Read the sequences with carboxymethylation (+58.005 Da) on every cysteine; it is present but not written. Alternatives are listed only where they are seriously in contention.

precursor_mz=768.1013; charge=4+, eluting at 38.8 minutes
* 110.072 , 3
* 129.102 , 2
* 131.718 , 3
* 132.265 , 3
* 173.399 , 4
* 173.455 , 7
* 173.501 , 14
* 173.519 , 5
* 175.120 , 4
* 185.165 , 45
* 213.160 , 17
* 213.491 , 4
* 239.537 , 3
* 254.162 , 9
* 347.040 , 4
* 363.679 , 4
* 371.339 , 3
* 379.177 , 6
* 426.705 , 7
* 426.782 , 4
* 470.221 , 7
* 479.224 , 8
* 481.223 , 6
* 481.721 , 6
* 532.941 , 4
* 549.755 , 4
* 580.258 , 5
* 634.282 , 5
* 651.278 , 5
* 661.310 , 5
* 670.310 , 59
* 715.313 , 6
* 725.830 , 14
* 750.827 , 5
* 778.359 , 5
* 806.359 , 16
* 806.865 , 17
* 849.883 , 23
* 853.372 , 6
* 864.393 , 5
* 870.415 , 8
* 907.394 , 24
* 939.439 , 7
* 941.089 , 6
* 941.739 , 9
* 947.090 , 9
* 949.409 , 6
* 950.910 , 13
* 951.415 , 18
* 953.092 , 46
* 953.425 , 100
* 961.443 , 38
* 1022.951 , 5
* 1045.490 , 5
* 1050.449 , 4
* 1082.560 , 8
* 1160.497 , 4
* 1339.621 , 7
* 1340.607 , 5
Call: LVPRPGSGSSSGSSN(deam)SGSQPGSHPGSQSGSGER (prob. 85%)
PTMs: deamidation on N15; Calculated mass: 3068.3780 Da; Matched intensity: 74%; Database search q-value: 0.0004; From protein: Mitogen-activated protein kinase kinase kinase kinase 4 (MAP4K4, O95819); Residues: 671-703; Precursor neutral mass: 3068.376 Da; Order not fixed by the main ion series: L1-V2, P3-S11, G17-Q19, P20-S22, G25-E32
Explained peaks:
- imm H, 110.07
- y_1+, 175.12
- a_2+, 185.17
- b_2+, 213.16
- PR internal, 254.16
- PGSH internal, 379.18
- y_10++, 481.22
- y_10++ isotope, 481.72
- y_11++, 549.76
- y_20+++, 634.28
- y_14-H2O++, 661.31
- y_14++, 670.31
- y_15-NH3++, 725.83
- y_17++, 806.36
- y_17++ isotope, 806.87
- y_18++, 849.88
- y_9+, 864.39
- y_19++, 907.39
- y_20++, 950.91
- y_20++ isotope, 951.42
- y_31+++, 953.09
- y_31+++ isotope, 953.43
- y_10+, 961.44
- y_22++, 1022.95
- b_12+, 1082.56
- y_14+, 1339.62

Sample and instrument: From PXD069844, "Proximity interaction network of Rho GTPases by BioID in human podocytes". This sample is of Homo sapiens origin. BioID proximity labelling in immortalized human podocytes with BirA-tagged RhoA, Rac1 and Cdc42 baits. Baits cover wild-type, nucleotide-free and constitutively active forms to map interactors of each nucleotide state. Enzyme used for proteolysis: trypsin. Analysis was carried out on Orbitrap Fusion.